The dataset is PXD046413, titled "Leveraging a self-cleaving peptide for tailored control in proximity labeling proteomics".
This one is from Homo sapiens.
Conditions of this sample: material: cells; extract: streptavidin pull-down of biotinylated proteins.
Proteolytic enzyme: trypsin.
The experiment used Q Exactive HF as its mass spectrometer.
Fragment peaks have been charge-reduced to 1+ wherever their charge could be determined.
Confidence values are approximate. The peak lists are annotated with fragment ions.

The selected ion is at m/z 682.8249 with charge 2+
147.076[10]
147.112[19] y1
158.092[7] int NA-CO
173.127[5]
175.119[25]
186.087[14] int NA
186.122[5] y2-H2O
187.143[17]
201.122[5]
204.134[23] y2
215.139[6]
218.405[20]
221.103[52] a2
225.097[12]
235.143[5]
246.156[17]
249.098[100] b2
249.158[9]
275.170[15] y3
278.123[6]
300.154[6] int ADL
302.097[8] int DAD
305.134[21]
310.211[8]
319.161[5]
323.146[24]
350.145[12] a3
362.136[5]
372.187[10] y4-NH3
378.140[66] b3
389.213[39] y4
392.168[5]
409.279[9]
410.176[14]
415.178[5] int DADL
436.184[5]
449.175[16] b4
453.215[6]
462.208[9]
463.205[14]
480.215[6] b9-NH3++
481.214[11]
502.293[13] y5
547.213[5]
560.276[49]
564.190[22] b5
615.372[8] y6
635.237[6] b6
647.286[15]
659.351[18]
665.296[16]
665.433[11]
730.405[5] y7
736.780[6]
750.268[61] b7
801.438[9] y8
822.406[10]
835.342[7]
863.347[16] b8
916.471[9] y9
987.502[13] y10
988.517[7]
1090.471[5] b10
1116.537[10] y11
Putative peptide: (pyro)-QHEADADLINAGK
Posterior probability: 99%
Modifications: cyclisation to pyroglutamate on the N-terminus; Molecular formula: C57H89N17O22; Calculated monoisotopic mass: 1363.6368 Da; Protein match: Succinyl-CoA:3-ketoacid coenzyme A transferase 1, mitochondrial (OXCT1, P55809); Location: 356-368; Precursor neutral mass: 1363.635 Da; Residues whose order the peaks leave open: Q1-H2